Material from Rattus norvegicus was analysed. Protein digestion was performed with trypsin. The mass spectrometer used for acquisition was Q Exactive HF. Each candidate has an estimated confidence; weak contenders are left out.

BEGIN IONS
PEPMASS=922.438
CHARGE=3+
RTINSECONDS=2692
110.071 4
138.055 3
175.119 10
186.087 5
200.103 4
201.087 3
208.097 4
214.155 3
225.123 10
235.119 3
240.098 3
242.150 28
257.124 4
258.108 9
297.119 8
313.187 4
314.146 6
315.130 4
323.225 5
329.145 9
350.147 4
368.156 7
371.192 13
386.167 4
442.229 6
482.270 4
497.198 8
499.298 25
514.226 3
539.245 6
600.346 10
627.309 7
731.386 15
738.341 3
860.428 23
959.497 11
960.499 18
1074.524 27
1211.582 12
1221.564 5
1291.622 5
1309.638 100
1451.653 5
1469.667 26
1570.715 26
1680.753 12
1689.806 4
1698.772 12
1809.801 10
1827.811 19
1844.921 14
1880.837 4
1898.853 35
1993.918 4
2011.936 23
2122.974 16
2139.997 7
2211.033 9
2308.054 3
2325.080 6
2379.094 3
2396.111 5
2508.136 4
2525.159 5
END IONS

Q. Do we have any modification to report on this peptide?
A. Yes, the peptide is modified: carbamidomethylation on C13.

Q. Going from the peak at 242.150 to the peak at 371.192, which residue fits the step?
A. Observed difference: 129.042. Matching residue: glutamate (E). Residue mass: 129.043.

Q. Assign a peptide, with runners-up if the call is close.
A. LQEANAQLAEQTC[+57.0215]PHDVEMTPVQR (0.99)

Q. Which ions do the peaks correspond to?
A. {"y1": 175.119, "y4": 499.298, "y5": 600.346, "y6": 731.386, "y7": 860.428, "y8": 959.497, "y9": 1074.524, "y10": 1211.582, "b2": 242.150, "b3": 371.192, "b4": 442.229, "b6": 627.309, "y4-NH3": 482.270, "y14-NH3": 1680.753, "y15-NH3": 1809.801, "y16-NH3": 1880.837, "y17-NH3": 1993.918, "b2-NH3": 225.123, "b5-NH3": 539.245, "b7-NH3": 738.341, "a2": 214.155, "internal ANA": 257.124, "internal EAN-H2O": 297.119, "internal AQL": 313.187, "internal NAQ": 314.146, "internal EAN": 315.130, "internal QEA": 329.145, "internal PHD": 350.147, "internal EANA": 386.167, "imm(H)": 110.071}

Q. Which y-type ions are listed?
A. y1, y4, y5, y6, y7, y8, y9 and y10.

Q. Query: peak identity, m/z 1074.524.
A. The signal at m/z 1074.524 is annotated y9: the last 9 residues (DVEMTPVQR), charge 1+.

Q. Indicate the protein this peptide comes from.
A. Lethal(2) giant larvae protein homolog 1 (Llgl1, Q8K4K5), residues 684 to 707.

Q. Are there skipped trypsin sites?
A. None were missed.